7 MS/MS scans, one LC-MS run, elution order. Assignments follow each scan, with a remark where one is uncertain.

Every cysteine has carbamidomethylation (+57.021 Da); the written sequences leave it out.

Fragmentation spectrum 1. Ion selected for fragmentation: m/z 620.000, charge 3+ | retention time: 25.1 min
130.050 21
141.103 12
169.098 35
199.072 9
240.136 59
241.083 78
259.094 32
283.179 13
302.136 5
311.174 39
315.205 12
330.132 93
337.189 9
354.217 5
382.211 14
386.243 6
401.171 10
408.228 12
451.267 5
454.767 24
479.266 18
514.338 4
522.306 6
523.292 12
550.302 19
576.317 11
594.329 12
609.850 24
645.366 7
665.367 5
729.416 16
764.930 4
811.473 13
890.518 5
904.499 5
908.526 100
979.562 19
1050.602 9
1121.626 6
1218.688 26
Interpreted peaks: 315.205 (y3 +PAK) | 386.243 (y4 +A) | 514.338 (y5 +K) | 811.473 (y8 +PAE) | 908.526 (y9 +P) | 454.767 (y9^2+) | 979.562 (y10 +A) | 1050.602 (y11 +A) | 1218.688 (y13 +PA) | 609.850 (y13^2+) | 645.366 (y14^2+ +A) | 729.416 (y16^2+ +PA) | 764.930 (y17^2+ +A) | 130.050 (b1 +[+42.0106]-S) | 259.094 (b2 +E) | 330.132 (b3 +A) | 401.171 (b4 +A) | 890.518 (y9-H2O) | 241.083 (b2-H2O) | 302.136 (a3) | 141.103 (int. AP-CO) | 169.098 (int. AP) | 240.136 (int. AAP) | 311.174 (int. AAPA) | 337.189 (int. PAAP) | 408.228 (int. PAAPA) | 479.266 (int. PAAPAA) | 523.292 (int. PPAEK) | 594.329 (int. PPAEKA)
Call: [+42.0106]-SEAAPAAPAAAPPAEKAPAK
Confidence in the match: 0.99
Theoretical neutral mass: 1856.9632 Da; Protein: Histone H1.2 (H1-2, P15864); Precursor neutral mass: 1856.978 Da

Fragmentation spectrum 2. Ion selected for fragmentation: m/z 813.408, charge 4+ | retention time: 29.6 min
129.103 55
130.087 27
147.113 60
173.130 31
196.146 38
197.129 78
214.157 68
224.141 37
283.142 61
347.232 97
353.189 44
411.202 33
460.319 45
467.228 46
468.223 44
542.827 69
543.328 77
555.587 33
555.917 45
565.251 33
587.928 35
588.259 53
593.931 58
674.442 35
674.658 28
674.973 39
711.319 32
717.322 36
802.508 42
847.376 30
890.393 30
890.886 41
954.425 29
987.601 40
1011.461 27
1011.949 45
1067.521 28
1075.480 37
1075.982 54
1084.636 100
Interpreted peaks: 147.113 (y1 +K) | 347.232 (y3 +SL) | 460.319 (y4 +I) | 674.442 (y6 +TL) | 802.508 (y7 +Q) | 987.601 (y9 +GQ) | 1084.636 (y10 +P) | 542.827 (y10^2+) | 129.103 (y1-H2O) | 130.087 (y1-NH3) | 1067.521 (y20-H2O^2+) | 224.141 (b2-H2O) | 353.189 (b3-NH3) | 467.228 (b4-H2O) | 954.425 (b8-NH3) | 890.393 (b16-NH3^2+) | 1011.461 (b18-NH3^2+) | 1075.480 (b19-NH3^2+) | 214.157 (a2) | 283.142 (int. QPG) | 411.202 (int. QPGQ) | 543.328 (y10^2+ iso1) | 890.886 (b16-NH3^2+ iso1) | 1075.982 (b19-NH3^2+ iso1)
Call: QLQDQDKDKEDDGGHSLEQPGQQTLISLK
Confidence in the match: 0.90
Theoretical neutral mass: 3249.5749 Da; Protein: Lymphocyte-specific protein 1 (Lsp1, P19973); Precursor neutral mass: 3249.603 Da

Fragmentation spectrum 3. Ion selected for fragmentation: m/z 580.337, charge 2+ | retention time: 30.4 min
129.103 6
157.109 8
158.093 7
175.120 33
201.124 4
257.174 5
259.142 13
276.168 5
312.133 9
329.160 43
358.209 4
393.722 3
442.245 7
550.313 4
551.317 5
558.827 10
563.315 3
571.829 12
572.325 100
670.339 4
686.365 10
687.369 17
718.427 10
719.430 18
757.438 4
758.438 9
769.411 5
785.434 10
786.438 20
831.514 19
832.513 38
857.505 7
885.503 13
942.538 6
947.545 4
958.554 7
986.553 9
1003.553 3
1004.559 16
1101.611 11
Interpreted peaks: 175.120 (y1 +R) | 276.168 (y2 +T) | 718.427 (y6) | 831.514 (y7 +L) | 1003.553 (y9 +GD) | 329.160 (b3 +RGD) | 442.245 (b4 +L) | 686.365 (b6 +PF) | 785.434 (b7 +V) | 157.109 (y1-H2O) | 158.093 (y1-NH3) | 259.142 (y2-NH3) | 358.209 (y3-NH3) | 312.133 (b3-NH3) | 757.438 (a7)
Call: RGDLPFVVTR
Confidence in the match: 0.99
Theoretical neutral mass: 1158.6509 Da; Protein: Myosin-9 (Myh9, Q8VDD5); Precursor neutral mass: 1158.659 Da

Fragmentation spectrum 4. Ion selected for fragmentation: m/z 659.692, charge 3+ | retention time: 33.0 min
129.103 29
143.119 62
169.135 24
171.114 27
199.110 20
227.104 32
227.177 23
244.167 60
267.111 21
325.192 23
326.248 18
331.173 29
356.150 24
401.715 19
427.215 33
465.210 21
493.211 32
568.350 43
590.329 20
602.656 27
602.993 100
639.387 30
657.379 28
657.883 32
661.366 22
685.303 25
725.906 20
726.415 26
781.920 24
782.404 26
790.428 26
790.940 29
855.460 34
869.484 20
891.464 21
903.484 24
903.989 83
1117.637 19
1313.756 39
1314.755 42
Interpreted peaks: 401.715 (y7^2+) | 903.989 (y15^2+) | 171.114 (b2 +GI) | 568.350 (b5 +QRL) | 129.103 (y1-H2O) | 143.119 (a2)
Call: GIQRLEAM[+15.9949]LFAIDEINK
Confidence in the match: 0.60
Could also be: something else (confidence 0.40)
Precursor neutral mass: 1976.054 Da

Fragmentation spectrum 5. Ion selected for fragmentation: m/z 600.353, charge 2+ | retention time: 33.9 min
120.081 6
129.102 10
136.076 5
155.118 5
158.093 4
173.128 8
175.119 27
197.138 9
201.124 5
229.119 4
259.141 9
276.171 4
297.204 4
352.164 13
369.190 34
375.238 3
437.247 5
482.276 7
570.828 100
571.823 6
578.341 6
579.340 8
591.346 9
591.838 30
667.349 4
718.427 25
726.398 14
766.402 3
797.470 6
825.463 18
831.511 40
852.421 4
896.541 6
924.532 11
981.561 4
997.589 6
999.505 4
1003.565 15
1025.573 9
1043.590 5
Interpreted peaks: 175.119 (y1 +R) | 375.238 (b3 +KVF) | 825.463 (b7) | 1025.573 (b9 +TV) | 158.093 (y1-NH3) | 797.470 (a7) | 997.589 (a9) | 591.346 (prec-H2O^2+) | 591.838 (prec-NH3^2+) | 120.081 (imm(F))
Call: KVFLHEATVR
Confidence in the match: 0.55
Could also be: KFVLHEATVR (confidence 0.35); something else (confidence 0.10)
Precursor neutral mass: 1198.691 Da

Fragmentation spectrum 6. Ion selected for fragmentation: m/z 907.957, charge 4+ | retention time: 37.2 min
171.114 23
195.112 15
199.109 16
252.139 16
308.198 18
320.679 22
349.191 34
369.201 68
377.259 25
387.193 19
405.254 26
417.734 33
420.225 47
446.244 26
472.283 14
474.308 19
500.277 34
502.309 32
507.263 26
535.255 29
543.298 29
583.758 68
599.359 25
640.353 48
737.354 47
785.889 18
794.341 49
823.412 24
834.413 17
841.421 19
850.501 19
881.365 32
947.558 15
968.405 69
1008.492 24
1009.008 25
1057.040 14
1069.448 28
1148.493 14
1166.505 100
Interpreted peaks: 420.225 (y4) | 535.255 (y5 +D) | 794.341 (y8 +GSD) | 881.365 (y9 +S) | 968.405 (y10 +S) | 1069.448 (y11 +T) | 1166.505 (y12 +P) | 583.758 (y12^2+) | 737.354 (y15^2+ +PPI) | 785.889 (y16^2+ +P) | 834.413 (y17^2+ +P) | 1008.492 (y21^2+) | 1057.040 (y22^2+ +P) | 387.193 (b4) | 500.277 (b5 +L) | 1148.493 (y12-H2O) | 472.283 (a5) | 171.114 (int. GL) | 199.109 (int. PT) | 252.139 (int. GPP) | 308.198 (int. PPI) | 349.191 (int. GPPP) | 405.254 (int. PPPI) | 446.244 (int. PPPPG) | 502.309 (int. PPPPI) | 543.298 (int. PPPPPG) | 599.359 (int. PPPPPI)
Call: ELSGLPSGPSVGSGPPPPPPGPPPPPIPTSSGSDDSASR
Confidence in the match: 0.90
Theoretical neutral mass: 3627.7693 Da; Protein: Adenylyl cyclase-associated protein (Cap1, Q3U0U5); Precursor neutral mass: 3627.799 Da

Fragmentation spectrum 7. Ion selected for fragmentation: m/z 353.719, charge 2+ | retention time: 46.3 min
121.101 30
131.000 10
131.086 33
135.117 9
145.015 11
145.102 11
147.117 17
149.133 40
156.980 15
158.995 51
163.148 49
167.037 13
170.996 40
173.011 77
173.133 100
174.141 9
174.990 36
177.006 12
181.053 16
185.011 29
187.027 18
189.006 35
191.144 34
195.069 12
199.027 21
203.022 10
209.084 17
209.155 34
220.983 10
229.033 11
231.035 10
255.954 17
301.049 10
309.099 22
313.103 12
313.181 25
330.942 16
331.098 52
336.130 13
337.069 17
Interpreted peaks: no ion series assigned
Call: no peptide assigned
Precursor neutral mass: 705.423 Da

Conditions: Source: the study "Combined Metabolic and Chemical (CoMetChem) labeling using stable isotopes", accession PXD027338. Sampled organism(s): Mus musculus. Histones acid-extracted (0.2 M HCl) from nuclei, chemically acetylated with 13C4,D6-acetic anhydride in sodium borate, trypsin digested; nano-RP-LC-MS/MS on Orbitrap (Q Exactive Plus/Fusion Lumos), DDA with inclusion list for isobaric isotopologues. Sample details: strain: RAW 264.7; material: histones from macrophage cell nuclei; extract: acid extraction, chemical acetylation with 13C4,D6-acetic anhydride, tryptic digest; method: nano-LC-MS/MS, Orbitrap, DDA with inclusion list. Proteins were subjected to digestion with trypsin. Fragmentation: HCD.